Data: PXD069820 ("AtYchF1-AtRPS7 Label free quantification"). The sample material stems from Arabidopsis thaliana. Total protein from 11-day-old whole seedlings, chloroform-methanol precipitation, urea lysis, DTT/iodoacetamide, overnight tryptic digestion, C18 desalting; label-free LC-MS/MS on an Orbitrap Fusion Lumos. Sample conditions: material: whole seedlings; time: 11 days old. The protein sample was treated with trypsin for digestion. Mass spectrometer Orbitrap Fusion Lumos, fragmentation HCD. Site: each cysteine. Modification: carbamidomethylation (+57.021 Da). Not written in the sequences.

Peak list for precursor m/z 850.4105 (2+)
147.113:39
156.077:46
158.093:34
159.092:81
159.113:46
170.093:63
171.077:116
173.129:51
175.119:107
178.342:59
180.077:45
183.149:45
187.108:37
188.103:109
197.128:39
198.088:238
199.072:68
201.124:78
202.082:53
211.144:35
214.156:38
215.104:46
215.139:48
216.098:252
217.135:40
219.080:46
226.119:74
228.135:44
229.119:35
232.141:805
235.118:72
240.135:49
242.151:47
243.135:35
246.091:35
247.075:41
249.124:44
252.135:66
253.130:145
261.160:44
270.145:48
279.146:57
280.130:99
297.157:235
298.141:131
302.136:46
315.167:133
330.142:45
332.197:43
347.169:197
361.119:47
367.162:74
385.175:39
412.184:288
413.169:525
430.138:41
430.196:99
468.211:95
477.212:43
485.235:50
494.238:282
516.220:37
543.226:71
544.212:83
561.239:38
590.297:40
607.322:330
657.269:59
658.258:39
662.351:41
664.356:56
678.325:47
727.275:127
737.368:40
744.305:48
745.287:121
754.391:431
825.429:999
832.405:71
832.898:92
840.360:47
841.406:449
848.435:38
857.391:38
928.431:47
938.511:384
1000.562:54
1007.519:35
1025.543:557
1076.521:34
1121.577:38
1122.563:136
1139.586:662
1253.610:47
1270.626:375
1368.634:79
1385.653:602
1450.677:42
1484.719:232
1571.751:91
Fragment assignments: 158.093 -> y1-17, 159.113 -> internal SV-28, 173.129 -> internal SI-28, 175.119 -> y1, 187.108 -> internal SV, 188.103 -> a2, 198.088 -> b2-18, 199.072 -> b2-17, 201.124 -> internal SI, 202.082 -> internal NS, 215.104 -> internal VD, 216.098 -> b2, 219.080 -> internal DM-28, 232.141 -> y2, 246.091 -> internal MN, 247.075 -> internal DM, 261.160 -> internal FL, 297.157 -> b3-18, 298.141 -> b3-17, 302.136 -> internal SVD, 315.167 -> b3, 330.142 -> y3-17, 332.197 -> internal IAF, 347.169 -> y3, 361.119 -> internal DMN, 412.184 -> b4-18, 413.169 -> b4-17, 430.196 -> b4, 477.212 -> y4-17, 494.238 -> y4, 543.226 -> b5-18, 544.212 -> b5-17, 561.239 -> b5, 590.297 -> y5-17, 607.322 -> y5, 657.269 -> b6-18, 658.258 -> b6-17, 737.368 -> y6-17, 744.305 -> b7-18, 745.287 -> b7-17, 754.391 -> y6, 825.429 -> y7, 841.406 -> precursor-18^2, 857.391 -> b8-18, 928.431 -> b9-18, 938.511 -> y8, 1025.543 -> y9, 1121.577 -> y10-18, 1122.563 -> y10-17, 1139.586 -> y10, 1253.610 -> y11-17, 1270.626 -> y11, 1368.634 -> y12-17, 1385.653 -> y12, 1450.677 -> b13-18, 1484.719 -> y13, 1571.751 -> y14
Proposed sequence: QSVDMNSIAFLFDGR
Assignment confidence: 99%
Modified residues: none; Error: +1.7 ppm; Cleavages seen: 14 of 14